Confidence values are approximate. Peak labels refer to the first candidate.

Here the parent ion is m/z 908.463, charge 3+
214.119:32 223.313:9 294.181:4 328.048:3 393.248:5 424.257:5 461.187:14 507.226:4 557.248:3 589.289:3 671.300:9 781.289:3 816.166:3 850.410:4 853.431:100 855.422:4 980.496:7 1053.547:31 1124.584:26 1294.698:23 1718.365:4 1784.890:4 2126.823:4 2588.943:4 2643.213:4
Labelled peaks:
y2	294.181
y3	393.248
y7	853.431
y9	1053.547
y10	1124.584
y12	1294.698
b2	214.119
b6	671.300
b9	980.496
int. NPVI	424.257
int. PTMM	461.187
Best hit: VNVDENPVISNTFGIASIPTMMVFK, 0.90
Modified residues: none
Protein: Putative thioredoxin (Modular protein) (NVIE_024000, A0A060HT50)
Position in protein: 167-191
Protein's organism: Nitrososphaera viennensis
Order not shown by the fragments: V1-N2, V3-N6, P7-I9, S10-F13, G14-I15, S17-I18, P19-M22, F24-K25

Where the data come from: The sample was taken from Nitrososphaera viennensis EN76. Peptides were generated by digestion with trypsin. What were the spectra measured on? Q Exactive Plus. Multiply charged fragments may be listed at their singly charged m/z, since the data were charge-deconvoluted.